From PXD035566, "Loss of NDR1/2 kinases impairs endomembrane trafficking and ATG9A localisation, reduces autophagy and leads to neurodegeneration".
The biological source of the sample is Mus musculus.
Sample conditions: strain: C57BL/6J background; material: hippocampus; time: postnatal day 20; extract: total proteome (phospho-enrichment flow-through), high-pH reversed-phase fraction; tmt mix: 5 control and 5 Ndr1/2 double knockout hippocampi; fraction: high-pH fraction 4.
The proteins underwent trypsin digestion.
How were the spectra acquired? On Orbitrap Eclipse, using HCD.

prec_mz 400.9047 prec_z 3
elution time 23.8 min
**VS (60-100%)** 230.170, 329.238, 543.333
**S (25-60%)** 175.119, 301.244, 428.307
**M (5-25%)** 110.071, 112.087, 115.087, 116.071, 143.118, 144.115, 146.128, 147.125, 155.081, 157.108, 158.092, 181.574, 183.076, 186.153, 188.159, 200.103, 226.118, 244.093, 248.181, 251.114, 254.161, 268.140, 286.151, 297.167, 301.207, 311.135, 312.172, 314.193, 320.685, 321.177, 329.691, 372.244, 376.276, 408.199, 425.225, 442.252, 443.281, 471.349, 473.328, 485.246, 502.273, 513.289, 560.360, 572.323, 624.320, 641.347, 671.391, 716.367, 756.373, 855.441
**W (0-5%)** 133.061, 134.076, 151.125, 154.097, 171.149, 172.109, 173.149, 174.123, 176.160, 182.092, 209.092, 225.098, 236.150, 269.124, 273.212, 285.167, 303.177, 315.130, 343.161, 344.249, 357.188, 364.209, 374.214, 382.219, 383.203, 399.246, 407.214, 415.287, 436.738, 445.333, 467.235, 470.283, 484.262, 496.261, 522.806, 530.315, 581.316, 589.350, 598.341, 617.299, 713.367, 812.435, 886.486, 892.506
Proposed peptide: [+229.1629]-VVDQAQRR
Reliability: near certain
Chemical formula: C47[13C]4H90N17[15N]O15; Calculated mass: 1199.6938 Da; Cleavages seen: 5 of 7; Protein match: Actin-related protein 3B (Actr3b, Q641P0); Residues: 43-50; Protein's organism: Mus musculus; Precursor neutral mass: 1199.692 Da; Residues the ladder does not order: A5-R7
Peak annotations:
- 112.09: immonium R-NH3
- 157.11: y1-H2O
- 158.09: y1-NH3
- 175.12: y1
- 230.17: intact tag
- 301.24: a1
- 314.19: y2-NH3
- 315.13: int. DQA
- 321.18: y5-NH3^2
- 329.24: b1
- 329.69: y5^2
- 343.16: int. VDQ
- 428.31: b2
- 436.74: y7^2
- 442.25: y3-NH3
- 484.26: int. QAQR
- 513.29: y4-NH3
- 530.32: y4
- 543.33: b3
- 641.35: y5-NH3
- 671.39: b4
- 756.37: y6-NH3
- 855.44: y7-NH3